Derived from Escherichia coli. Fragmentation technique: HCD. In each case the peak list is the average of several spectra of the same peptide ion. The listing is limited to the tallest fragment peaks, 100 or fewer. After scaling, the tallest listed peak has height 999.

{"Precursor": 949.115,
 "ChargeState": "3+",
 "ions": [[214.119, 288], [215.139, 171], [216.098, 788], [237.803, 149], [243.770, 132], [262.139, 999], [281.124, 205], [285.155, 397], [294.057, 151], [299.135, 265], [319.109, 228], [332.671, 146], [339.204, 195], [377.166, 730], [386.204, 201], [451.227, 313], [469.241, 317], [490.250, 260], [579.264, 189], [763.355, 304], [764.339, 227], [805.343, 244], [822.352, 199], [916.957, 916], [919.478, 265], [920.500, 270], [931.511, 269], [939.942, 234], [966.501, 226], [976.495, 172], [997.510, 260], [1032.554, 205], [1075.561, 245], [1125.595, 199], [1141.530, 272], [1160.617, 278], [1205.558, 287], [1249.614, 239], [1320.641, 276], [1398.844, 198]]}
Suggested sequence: AVNTTLN(+0.98)GGEQWM(+15.99)HEGAIATGTVIN(+0.98)DK (85%); another sequence or form (15%)
PTMs: deamidation on N7, oxidation on M13 and deamidation on N25
Elemental formula: C120H189N33O45S
Calculated monoisotopic mass: 2844.3236 Da
Intensity explained: 31%
Organism: Escherichia coli
Peak annotations: [(262.139, "y2"), (285.155, "b3"), (377.166, "y3"), (386.204, "b4"), (469.241, "b5-H2O"), (490.250, "y4"), (919.478, "y9"), (1032.554, "y10"), (1160.617, "y12")]